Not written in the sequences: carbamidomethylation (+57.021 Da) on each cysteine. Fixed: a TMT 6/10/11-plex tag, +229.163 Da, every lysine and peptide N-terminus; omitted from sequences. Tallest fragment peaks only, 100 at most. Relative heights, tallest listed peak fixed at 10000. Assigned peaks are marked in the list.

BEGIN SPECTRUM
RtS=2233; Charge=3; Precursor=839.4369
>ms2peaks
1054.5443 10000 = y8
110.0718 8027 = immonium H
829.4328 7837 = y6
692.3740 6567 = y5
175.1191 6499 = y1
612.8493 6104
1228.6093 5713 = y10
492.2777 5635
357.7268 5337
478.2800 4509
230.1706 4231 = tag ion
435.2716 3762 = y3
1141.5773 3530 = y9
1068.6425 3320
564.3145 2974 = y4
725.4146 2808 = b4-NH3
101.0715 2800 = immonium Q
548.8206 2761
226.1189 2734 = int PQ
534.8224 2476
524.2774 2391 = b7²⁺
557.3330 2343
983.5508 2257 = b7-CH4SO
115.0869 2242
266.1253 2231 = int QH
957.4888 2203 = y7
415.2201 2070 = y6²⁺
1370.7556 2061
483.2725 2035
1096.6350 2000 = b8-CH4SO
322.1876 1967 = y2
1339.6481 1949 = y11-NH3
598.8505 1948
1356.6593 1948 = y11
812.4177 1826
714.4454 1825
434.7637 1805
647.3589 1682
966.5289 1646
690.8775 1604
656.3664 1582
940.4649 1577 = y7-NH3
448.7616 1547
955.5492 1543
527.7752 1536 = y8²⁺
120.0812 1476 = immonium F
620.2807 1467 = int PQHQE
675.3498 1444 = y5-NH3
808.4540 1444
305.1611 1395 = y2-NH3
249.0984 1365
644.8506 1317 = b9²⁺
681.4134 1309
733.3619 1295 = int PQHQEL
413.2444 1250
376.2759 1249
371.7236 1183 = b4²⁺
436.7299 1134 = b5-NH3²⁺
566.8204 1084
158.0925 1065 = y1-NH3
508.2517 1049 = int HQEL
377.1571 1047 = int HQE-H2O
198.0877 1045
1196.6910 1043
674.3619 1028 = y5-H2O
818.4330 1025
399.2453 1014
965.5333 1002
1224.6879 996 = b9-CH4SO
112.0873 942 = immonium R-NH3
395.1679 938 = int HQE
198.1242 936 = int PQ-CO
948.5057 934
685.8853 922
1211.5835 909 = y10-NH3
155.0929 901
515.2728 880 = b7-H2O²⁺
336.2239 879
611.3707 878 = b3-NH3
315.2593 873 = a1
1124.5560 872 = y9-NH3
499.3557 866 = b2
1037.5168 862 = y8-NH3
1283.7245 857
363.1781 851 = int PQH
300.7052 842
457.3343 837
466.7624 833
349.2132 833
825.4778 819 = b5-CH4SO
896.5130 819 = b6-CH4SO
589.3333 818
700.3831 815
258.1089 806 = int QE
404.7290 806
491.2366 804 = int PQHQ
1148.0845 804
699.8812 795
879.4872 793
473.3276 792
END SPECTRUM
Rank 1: IRENM[Oxidation]ASLQSSPQHQELFR
Conf.: 99%
Runners-up: nothing close
Mods: oxidation on M5
Molecular formula: C104[13C]4H175N32[15N]O34S
Calculated monoisotopic mass: 2515.2804 Da
Error: +3.3 ppm
Matched intensity: 59%
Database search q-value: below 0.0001
Taxon: Mus musculus
Measured neutral mass: 2515.289 Da

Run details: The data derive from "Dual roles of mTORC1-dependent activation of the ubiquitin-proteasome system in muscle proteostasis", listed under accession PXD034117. The biological source of the sample is Mus musculus. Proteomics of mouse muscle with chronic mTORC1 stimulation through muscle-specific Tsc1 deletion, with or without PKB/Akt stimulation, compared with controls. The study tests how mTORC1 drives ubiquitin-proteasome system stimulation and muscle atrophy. Conditions of this sample: material: skeletal muscle. The proteins were cleaved with trypsin. Spectra from Q Exactive HF.